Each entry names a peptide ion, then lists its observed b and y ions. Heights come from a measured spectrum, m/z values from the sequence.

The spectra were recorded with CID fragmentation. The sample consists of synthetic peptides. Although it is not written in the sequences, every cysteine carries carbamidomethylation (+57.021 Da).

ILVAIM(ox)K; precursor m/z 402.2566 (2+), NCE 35
147.1128[1] <y1>
227.1754[35] <b2>
289.1725[2] <y5^2>
294.1482[1] <y2>
326.2438[5] <b3>
407.2323[1] <y3>
478.2694[13] <y4>
510.3650[1] <b5>
577.3378[100] <y5>
657.4004[1] <b6>
690.4219[6] <y6>

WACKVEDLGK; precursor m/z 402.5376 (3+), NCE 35
147.1128[2] <y1>
159.1128[6] <y3^2>
204.1343[4] <y2>
216.6263[1] <y4^2>
258.1237[6] <b2>
281.1476[1] <y5^2>
317.2183[31] <y3>
323.1625[1] <b5^2>
330.6818[7] <y6^2>
387.6838[8] <b6^2>
394.7292[3] <y7^2>
418.1544[1] <b3>
432.2453[12] <y4>
445.1973[5] <b7^2>
474.7446[39] <y8^2>
501.7393[1] <b8^2>
510.2632[100] <y9^2>
530.2501[9] <b9^2>
546.2493[1] <b4>
561.2878[14] <y5>
645.3177[1] <b5>
660.3563[5] <y6>
774.3604[1] <b6>
788.4512[2] <y7>
889.3873[1] <b7>
948.4819[1] <y8>

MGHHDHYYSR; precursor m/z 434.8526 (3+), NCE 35
175.1190[2] <y1>
189.0692[4] <b2>
213.1108[2] <y3^2>
262.1510[4] <y2>
289.6106[3] <b5^2>
294.6425[5] <y4^2>
326.1281[11] <b3>
358.1401[22] <b6^2>
363.1719[14] <y5^2>
425.2143[100] <y3>
463.1870[2] <b4>
489.2148[26] <y7^2>
557.7443[17] <y8^2>
564.7194[2] <b9^2>
578.2140[8] <b5>
586.2550[59] <y9^2>
588.2776[27] <y4>
715.2729[4] <b6>
725.3365[10] <y5>
840.3635[1] <y6>
977.4224[2] <y7>

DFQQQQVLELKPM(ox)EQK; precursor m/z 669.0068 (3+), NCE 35
202.6106[1] <y3^2>
263.1026[8] <b2>
275.1714[1] <y2>
276.1283[1] <y4^2>
324.6547[1] <y5^2>
388.7022[3] <y6^2>
391.1612[7] <b3>
404.2140[1] <y3>
445.2442[7] <y7^2>
509.7655[19] <y8^2>
519.2198[5] <b4>
551.2494[1] <y4>
566.3076[10] <y9^2>
615.8417[17] <y10^2>
647.2784[11] <b5>
648.3021[15] <y5>
679.8710[17] <y11^2>
727.8856[1] <b12^2>
743.9003[31] <y12^2>
775.3369[3] <b6>
776.3971[3] <y6>
801.4033[1] <b13^2>
807.9296[100] <y13^2>
871.9589[84] <y14^2>
874.4053[4] <b7>
889.4811[2] <y7>
929.9538[2] <b15^2>
945.4931[1] <y15^2>
987.4894[3] <b8>
1018.5237[1] <y8>
1116.5320[1] <b9>
1131.6078[1] <y9>
1229.6161[1] <b10>
1230.6763[1] <y10>
1357.7111[1] <b11>

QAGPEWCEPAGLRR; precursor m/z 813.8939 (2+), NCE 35
257.1244[1] <b3>
331.2201[2] <y2>
354.1772[2] <b4>
444.3041[3] <y3>
479.7480[2] <y8^2>
483.2198[9] <b5>
501.3256[6] <y4>
572.7877[100] <y9^2>
637.3090[2] <y10^2>
669.2991[83] <b6>
669.4155[83] <y6>
685.8353[26] <y11^2>
714.3461[83] <y12^2>
726.8381[23] <b13^2>
749.8646[76] <y13^2>
798.4581[11] <y7>
829.3298[2] <b7>
958.3723[15] <b8>
958.4887[15] <y8>
1055.4250[2] <b9>
1126.4623[2] <b10>
1144.5680[22] <y9>
1183.4836[1] <b11>
1273.6106[1] <y10>
1296.5677[2] <b12>
1370.6633[1] <y11>
1427.6848[1] <y12>
1452.6688[13] <b13>
1498.7219[1] <y13>

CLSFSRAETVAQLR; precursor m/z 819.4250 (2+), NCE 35
274.1220[9] <b2>
288.2030[8] <y2>
361.1540[17] <b3>
408.7323[2] <y7^2>
416.2616[11] <y3>
444.2509[4] <y8^2>
476.2213[6] <b8^2>
487.2987[34] <y4>
522.3015[8] <y9^2>
526.7451[11] <b9^2>
565.8174[5] <y10^2>
576.2793[7] <b10^2>
586.3671[21] <y5>
595.2545[6] <b5>
611.7979[4] <b11^2>
639.3517[14] <y11^2>
675.8271[12] <b12^2>
682.8677[8] <y12^2>
687.4148[100] <y6>
732.3692[7] <b13^2>
739.4097[9] <y13^2>
751.3556[31] <b6>
822.3927[6] <b7>
887.4945[84] <y8>
951.4353[68] <b8>
1043.5956[2] <y9>
1052.4829[23] <b9>
1130.6277[1] <y10>
1151.5514[40] <b10>
1222.5885[42] <b11>
1277.6960[1] <y11>
1350.6471[37] <b12>
1364.7281[2] <y12>
1463.7311[38] <b13>

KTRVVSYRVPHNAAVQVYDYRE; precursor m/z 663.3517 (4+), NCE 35
193.6292[1] <b3^2>
195.4675[1] <b5^3>
224.4781[1] <b6^3>
234.1161[1] <y3^2>
278.8326[1] <b7^3>
291.6295[1] <y4^2>
292.6976[1] <b5^2>
330.8663[1] <b8^3>
386.2510[1] <b3>
417.7452[1] <b7^2>
422.6954[1] <y6^2>
441.9263[2] <b11^3>
485.3195[1] <b4>
488.9004[5] <y12^3>
495.7958[6] <b8^2>
536.2589[3] <y8^2>
545.3300[4] <b9^2>
571.7775[2] <y9^2>
582.2518[33] <y4>
584.3879[3] <b5>
606.3078[2] <y15^3>
607.2960[2] <y10^2>
660.6623[1] <y16^3>
664.3175[5] <y11^2>
671.4199[2] <b6>
689.6729[3] <y17^3>
719.4073[4] <b12^2>
732.8469[2] <y12^2>
745.3151[100] <y5>
754.9258[8] <b13^2>
755.7186[10] <y19^3>
781.3734[3] <y13^2>
783.0817[4] <b20^3>
790.4444[40] <b14^2>
807.7523[7] <y20^3>
834.4832[1] <b7>
841.4348[62] <y21^3>
844.3835[63] <y6>
904.0079[44] <b16^2>
953.5421[14] <b17^2>
972.4421[41] <y7>
990.4897[1] <y16^2>
990.5844[1] <b8>
1071.5105[10] <y8>
1083.5399[1] <y18^2>
1089.6527[1] <b9>
1092.5873[1] <b19^2>
1142.5476[6] <y9>
1186.7054[1] <b10>
1213.5848[1] <y10>
1252.1694[1] <b21^2>
1261.6486[1] <y21^2>
1323.7644[1] <b11>
1327.6277[1] <y11>
1437.8074[1] <b12>
1464.6866[1] <y12>
1579.8816[1] <b14>

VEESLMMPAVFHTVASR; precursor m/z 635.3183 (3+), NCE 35
216.6319[1] <y4^2>
229.1183[17] <b2>
262.1510[1] <y2>
267.1557[1] <y5^2>
333.1881[1] <y3>
335.6852[1] <y6^2>
358.1609[10] <b3>
409.2194[2] <y7^2>
432.2565[3] <y4>
445.1929[6] <b4>
458.7536[1] <y8^2>
494.2722[4] <y9^2>
533.3042[4] <y5>
542.7985[58] <y10^2>
558.2770[34] <b5>
608.3188[100] <y11^2>
670.3631[4] <y6>
686.3254[1] <b12^2>
689.3174[14] <b6>
730.3810[37] <y13^2>
773.8971[72] <y14^2>
817.4315[5] <y7>
820.3579[11] <b7>
916.4999[1] <y8>
917.4107[1] <b8>
987.5370[1] <y9>
988.4478[1] <b9>
1084.5898[6] <y10>
1087.5162[1] <b10>
1215.6302[1] <y11>
1234.5846[1] <b11>
1346.6708[1] <y12>

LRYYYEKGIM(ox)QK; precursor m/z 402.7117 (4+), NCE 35
138.0893[1] <y2^2>
147.1128[2] <y1>
211.6070[1] <y3^2>
217.1315[2] <b3^2>
240.8073[1] <y6^3>
268.1490[1] <y4^2>
270.1924[9] <b2>
275.1714[1] <y2>
283.8215[1] <y7^3>
296.6598[1] <y5^2>
298.6632[14] <b4^2>
338.1759[28] <y8^3>
339.5115[1] <b7^3>
358.5187[1] <b8^3>
360.7073[10] <y6^2>
380.1949[8] <b5^2>
392.5304[5] <y9^3>
396.2133[1] <b9^3>
422.2068[5] <y3>
425.2286[56] <y7^2>
433.2558[15] <b3>
444.7162[3] <b6^2>
445.2252[3] <b10^3>
446.8848[12] <y10^3>
498.9185[27] <y11^3>
506.7602[100] <y8^2>
508.7636[2] <b7^2>
535.2908[1] <y4>
537.2744[2] <b8^2>
588.2919[4] <y9^2>
592.3123[5] <y5>
596.3191[24] <b4>
667.3341[2] <b10^2>
669.8235[2] <y10^2>
720.4073[1] <y6>
759.3824[1] <b5>
849.4499[1] <y7>
888.4250[1] <b6>

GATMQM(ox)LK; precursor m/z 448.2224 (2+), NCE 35
129.0659[3] <b2>
147.1128[10] <y1>
230.1135[9] <b3>
260.1969[8] <y2>
268.1490[1] <y4^2>
361.1540[9] <b4>
384.1931[100] <y6^2>
407.2323[11] <y3>
419.7117[35] <y7^2>
489.2126[4] <b5>
535.2908[29] <y4>
636.2480[7] <b6>
666.3314[19] <y5>
749.3320[25] <b7>
767.3790[24] <y6>

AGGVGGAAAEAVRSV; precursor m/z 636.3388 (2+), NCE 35
186.0873[2] <b3>
205.1183[2] <y2>
285.1557[9] <b4>
342.1772[5] <b5>
361.2194[58] <y3>
366.2060[1] <y7^2>
399.1987[4] <b6>
401.7245[1] <y8^2>
437.2431[1] <y9^2>
460.2878[29] <y4>
465.7538[1] <y10^2>
470.2358[14] <b7>
494.2645[1] <y11^2>
531.3250[36] <y5>
534.2833[100] <b13^2>
541.2729[16] <b8>
543.7988[4] <y12^2>
572.3094[6] <y13^2>
577.7993[39] <b14^2>
600.8202[1] <y14^2>
612.3100[14] <b9>
660.3675[45] <y6>
731.4046[61] <y7>
741.3526[19] <b10>
802.4418[59] <y8>
812.3897[20] <b11>
873.4789[16] <y9>
911.4581[46] <b12>
930.5003[26] <y10>
987.5218[67] <y11>
1067.5592[10] <b13>
1086.5902[1] <y12>
1143.6117[1] <y13>
1154.5913[1] <b14>
1200.6332[1] <y14>

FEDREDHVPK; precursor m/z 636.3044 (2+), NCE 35
244.1656[31] <y2>
277.1183[1] <b2>
298.1635[1] <y5^2>
343.2340[2] <y3>
392.1452[1] <b3>
440.7354[6] <y7^2>
465.1910[5] <b7^2>
480.2929[15] <y4>
498.2489[20] <y8^2>
514.7252[9] <b8^2>
548.2463[1] <b4>
563.2516[5] <b9^2>
595.3198[3] <y5>
677.2889[2] <b5>
724.3624[1] <y6>
792.3159[33] <b6>
880.4636[1] <y7>
929.3748[8] <b7>
995.4905[1] <y8>
1028.4432[100] <b8>
1124.5331[1] <y9>
1125.4960[1] <b9>